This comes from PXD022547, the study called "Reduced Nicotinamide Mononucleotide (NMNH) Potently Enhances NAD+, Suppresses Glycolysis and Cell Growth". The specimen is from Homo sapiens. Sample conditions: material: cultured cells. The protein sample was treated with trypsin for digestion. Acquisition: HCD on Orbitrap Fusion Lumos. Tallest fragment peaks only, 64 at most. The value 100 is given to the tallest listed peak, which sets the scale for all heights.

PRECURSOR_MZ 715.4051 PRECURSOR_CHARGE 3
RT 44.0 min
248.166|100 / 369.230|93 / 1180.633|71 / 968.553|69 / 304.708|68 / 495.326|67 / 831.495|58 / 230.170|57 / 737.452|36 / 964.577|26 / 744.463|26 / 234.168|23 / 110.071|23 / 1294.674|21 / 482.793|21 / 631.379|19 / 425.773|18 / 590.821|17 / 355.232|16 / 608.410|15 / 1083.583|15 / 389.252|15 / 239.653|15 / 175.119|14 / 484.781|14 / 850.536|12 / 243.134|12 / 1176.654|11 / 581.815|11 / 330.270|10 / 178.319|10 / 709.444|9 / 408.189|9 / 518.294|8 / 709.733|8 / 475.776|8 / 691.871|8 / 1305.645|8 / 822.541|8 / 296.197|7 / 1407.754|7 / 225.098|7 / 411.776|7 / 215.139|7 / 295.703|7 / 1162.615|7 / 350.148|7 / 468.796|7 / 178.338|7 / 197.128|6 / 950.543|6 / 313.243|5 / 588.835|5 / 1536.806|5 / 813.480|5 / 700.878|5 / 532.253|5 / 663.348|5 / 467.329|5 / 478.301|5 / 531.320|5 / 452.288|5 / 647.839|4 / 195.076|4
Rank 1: K[+229.1629]HLEINPDHSIIETLR
Chance of being right: 0.70
Other possibilities: [+229.1629]-KHLEINPDHSIIETLR (prob. 0.30)
Positional isomers that this scan does not fully resolve.
From protein: Heat shock protein HSP 90-alpha (HSP90AA1, P07900)
Species: Homo sapiens
Neutral mass: 2143.193 Da
Peaks accounted for for the leading candidate: 110.07: imm H | 175.12: y1 | 197.13: int TL-H2O | 215.14: int TL | 225.10: int HS | 230.17: whole tag | 239.65: b2-NH3²⁺ | 243.13: int LE | 248.17: b2²⁺ | 295.70: b3-H2O²⁺ | 296.20: b3-NH3²⁺ | 304.71: b3²⁺ | 330.27: a1 | 350.15: int PDH | 369.23: b4²⁺ | 389.25: y3 | 425.77: b5²⁺ | 467.33: a2 | 475.78: y8-H2O²⁺ | 478.30: b2-NH3 | 482.79: b6²⁺ | 484.78: y8²⁺ | 495.33: b2 | 518.29: y4 | 531.32: b7²⁺ | 581.82: y10-H2O²⁺ | 588.84: b8²⁺ | 590.82: y10²⁺ | 608.41: b3 | 631.38: y5 | 647.84: y11²⁺ | 663.35: int PDHSII | 691.87: b10-H2O²⁺ | 700.88: b10²⁺ | 709.73: prec-NH3³⁺ | 737.45: b4 | 744.46: y6 | 813.48: y7-H2O | 822.54: a5 | 831.50: y7 | 850.54: b5 | 950.54: y8-H2O | 964.58: b6 | 968.55: y8 | 1083.58: y9 | 1162.62: y10-H2O | 1176.65: b8 | 1180.63: y10 | 1294.67: y11 | 1407.75: y12 | 1536.81: y13